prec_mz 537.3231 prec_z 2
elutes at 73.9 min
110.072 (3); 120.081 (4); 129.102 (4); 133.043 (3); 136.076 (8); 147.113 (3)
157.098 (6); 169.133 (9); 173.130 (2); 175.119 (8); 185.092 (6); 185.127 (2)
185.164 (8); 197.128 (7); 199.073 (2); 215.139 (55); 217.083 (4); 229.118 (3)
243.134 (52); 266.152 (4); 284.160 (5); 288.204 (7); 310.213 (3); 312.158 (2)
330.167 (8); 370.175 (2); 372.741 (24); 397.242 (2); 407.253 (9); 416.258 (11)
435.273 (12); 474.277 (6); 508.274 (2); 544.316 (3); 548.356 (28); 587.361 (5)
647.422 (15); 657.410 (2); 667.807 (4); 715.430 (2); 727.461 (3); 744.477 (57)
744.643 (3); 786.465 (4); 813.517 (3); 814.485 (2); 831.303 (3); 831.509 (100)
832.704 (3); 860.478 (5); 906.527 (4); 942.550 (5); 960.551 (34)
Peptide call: IESPVLFLR
Probability: 99%
Modifications: none | Formula: C51H84N12O13 | Calculated mass: 1072.6281 Da | Error: +3.3 ppm | Bonds covered: 8 of 8 | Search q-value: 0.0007 | From protein: Tubulin--tyrosine ligase-like protein 12 (Ttll12, Q3UDE2) | Location: 448-456 | Taxon: Mus musculus | Neutral mass: 1072.632 Da
Fragment ions: 175.119 = y1; 288.204 = y2; 435.273 = y3; 548.356 = y4; 647.422 = y5; 744.477 = y6; 372.741 = y6++; 831.509 = y7; 416.258 = y7++; 960.551 = y8; 243.134 = b2; 330.167 = b3; 814.485 = y7-NH3; 407.253 = y7-H2O++; 312.158 = b3-H2O; 508.274 = b5-H2O; 215.139 = a2; 157.098 = internal SP-CO; 169.133 = internal PV-CO; 185.092 = internal SP; 197.128 = internal PV; 199.073 = internal ES-H2O; 217.083 = internal ES; 266.152 = internal SPV-H2O; 284.160 = internal SPV; 310.213 = internal PVL; 397.242 = internal SPVL; 120.081 = imm F

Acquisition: The specimen is from Mus musculus. The sample: material: primary myoblasts; genotype: floxed control (Tnf flox); time: 2 days differentiation; extract: cytoplasmic protein fraction. The peptides result from digestion with trypsin. Measured on Orbitrap Exploris 480 (HCD).